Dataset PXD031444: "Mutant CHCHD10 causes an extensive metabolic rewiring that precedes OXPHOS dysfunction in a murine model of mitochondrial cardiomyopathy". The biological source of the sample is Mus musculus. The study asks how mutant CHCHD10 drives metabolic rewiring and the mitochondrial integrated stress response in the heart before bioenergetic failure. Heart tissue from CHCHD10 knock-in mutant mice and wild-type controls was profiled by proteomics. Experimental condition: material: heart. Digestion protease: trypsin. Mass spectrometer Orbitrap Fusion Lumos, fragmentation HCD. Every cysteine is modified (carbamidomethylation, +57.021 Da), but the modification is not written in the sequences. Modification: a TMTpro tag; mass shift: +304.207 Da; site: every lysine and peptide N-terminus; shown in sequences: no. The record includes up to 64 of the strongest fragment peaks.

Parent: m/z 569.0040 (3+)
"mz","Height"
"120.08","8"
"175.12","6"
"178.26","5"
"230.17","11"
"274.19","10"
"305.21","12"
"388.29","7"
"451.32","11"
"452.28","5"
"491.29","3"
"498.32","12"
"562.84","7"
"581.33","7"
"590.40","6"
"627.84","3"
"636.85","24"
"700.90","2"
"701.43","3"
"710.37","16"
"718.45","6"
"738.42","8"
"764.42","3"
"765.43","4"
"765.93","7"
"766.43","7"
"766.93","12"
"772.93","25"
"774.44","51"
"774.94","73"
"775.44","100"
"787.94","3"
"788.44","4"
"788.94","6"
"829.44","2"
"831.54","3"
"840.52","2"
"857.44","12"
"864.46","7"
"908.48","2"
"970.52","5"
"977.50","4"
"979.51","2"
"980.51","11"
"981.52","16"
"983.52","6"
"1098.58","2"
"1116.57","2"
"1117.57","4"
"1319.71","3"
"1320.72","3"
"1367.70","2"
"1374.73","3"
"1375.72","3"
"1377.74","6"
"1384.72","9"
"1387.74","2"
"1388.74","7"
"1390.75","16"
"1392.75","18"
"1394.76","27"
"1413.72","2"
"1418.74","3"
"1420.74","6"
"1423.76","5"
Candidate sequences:
1) FEEFLQRK [confident, 99%]
Molecular formula: C67[13C]14H127N15[15N]4O20; Theoretical neutral mass: 1703.9856 Da; Matched intensity: 18%; Backbone bonds with an ion: 7 of 7; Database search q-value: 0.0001; From protein: 2-oxoglutarate dehydrogenase complex component E1 (Ogdh, Q60597); Protein positions: 264-271; Taxon: Mus musculus
Annotated peaks: imm. F at 120.08, tag ion at 305.21, y1 at 451.32, b1 at 452.28, y5^2+ at 498.32, y6^2+ at 562.84, b2 at 581.33, y2-NH3 at 590.40, b7^2+ at 627.84, b3 at 710.37, y3-NH3 at 718.45, a4 at 829.44, y4-NH3 at 831.54, b4 at 857.44, b5 at 970.52, b6 at 1098.58